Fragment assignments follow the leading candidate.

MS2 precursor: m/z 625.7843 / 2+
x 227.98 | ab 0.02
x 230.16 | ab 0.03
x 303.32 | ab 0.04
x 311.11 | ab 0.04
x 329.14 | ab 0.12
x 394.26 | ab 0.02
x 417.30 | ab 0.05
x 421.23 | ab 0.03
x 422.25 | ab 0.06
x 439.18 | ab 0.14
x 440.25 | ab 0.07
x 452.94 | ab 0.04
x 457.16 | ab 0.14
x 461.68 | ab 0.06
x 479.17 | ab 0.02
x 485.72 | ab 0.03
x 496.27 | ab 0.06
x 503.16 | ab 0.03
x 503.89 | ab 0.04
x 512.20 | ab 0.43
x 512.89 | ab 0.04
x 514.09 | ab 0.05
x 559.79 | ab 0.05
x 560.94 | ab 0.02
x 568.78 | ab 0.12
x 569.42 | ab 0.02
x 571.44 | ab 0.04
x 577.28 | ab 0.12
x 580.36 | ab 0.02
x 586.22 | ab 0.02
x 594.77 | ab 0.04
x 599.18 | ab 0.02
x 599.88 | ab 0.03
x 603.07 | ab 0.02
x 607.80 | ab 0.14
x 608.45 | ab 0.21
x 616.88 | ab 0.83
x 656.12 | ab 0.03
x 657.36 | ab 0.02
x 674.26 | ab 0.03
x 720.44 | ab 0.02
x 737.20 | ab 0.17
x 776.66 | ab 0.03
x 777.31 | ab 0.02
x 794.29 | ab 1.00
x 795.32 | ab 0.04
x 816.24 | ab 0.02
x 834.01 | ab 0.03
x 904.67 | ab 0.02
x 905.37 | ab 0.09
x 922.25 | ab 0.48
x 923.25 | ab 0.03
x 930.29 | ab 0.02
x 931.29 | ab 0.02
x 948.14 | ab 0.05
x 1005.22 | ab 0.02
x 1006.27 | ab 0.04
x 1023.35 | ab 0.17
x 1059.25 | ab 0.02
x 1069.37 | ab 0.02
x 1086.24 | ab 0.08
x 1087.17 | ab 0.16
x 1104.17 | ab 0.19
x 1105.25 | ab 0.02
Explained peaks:
303.32: y3
417.30: y4
577.28: y5
737.20: y6
794.29: y7
922.25: y8
461.68: y8^2
1023.35: y9
512.20: y9^2
568.78: y10^2
329.14: b4
457.16: b5
514.09: b6
674.26: b7
948.14: b9
1104.17: b11
777.31: y7-NH3
905.37: y8-NH3
1006.27: y9-NH3
311.11: b4-H2O
439.18: b5-H2O
496.27: b6-H2O
656.12: b7-H2O
816.24: b8-H2O
930.29: b9-H2O
1086.24: b11-H2O
1087.17: b11-NH3
616.88: precursor-H2O^2
795.32: y7 13C
923.25: y8 13C
1105.25: b11 13C
Best candidate: GGLTQGC(cam)C(cam)NGVK (0.99)
Modifications: carbamidomethylation on C7 and carbamidomethylation on C8
Elemental formula: C48H83N17O18S2
Calculated monoisotopic mass: 1249.5543 Da
Backbone bonds with an ion: 9 of 11
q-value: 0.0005
Stretches of unproven order: G10-V11

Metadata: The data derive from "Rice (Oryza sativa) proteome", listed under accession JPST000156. Sample origin: Oryza sativa. Sample conditions: material: undifferentiated cultured cells; extract: tryptic digest; fraction: SCX fraction 2. Proteins were subjected to digestion with trypsin. Spectrometer: LTQ Orbitrap. Expect fragment mass errors of up to 0.5 m/z.